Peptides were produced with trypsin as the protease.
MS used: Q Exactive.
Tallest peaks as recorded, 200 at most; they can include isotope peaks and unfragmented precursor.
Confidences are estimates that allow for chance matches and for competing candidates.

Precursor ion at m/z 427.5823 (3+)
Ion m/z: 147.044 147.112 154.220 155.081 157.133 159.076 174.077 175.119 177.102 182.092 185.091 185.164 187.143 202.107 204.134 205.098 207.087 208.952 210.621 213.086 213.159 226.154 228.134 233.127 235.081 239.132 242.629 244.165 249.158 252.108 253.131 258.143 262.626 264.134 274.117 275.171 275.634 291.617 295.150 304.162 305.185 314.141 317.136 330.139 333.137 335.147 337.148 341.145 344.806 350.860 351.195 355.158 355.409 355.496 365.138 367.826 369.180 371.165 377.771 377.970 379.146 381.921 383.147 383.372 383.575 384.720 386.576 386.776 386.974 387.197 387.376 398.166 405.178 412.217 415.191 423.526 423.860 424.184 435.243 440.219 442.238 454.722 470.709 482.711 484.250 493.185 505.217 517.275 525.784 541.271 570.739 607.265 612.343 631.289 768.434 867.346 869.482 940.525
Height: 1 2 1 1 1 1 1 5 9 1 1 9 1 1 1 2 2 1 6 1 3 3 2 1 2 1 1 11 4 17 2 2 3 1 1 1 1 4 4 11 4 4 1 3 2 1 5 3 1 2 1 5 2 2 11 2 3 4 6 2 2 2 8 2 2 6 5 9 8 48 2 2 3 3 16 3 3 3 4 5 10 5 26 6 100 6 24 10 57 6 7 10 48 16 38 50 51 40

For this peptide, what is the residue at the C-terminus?
K, that is, lysine.

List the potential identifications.
IVQATGVGLHTGK
Reliability: high

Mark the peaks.
147.112 y_1 +K, 204.134 y_2 +G, 442.238 y_4 +HT, 612.343 y_6 +GL, 768.434 y_8 +GV, 384.720 y_8++, 869.482 y_9 +T, 435.243 y_9++, 940.525 y_10 +A, 213.159 b_2 +IV, 525.784 y_11-H2O++, 185.164 a_2, 258.143 int TGV

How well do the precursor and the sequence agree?
The calculated m/z is 427.5822, so the error is +0.2 ppm.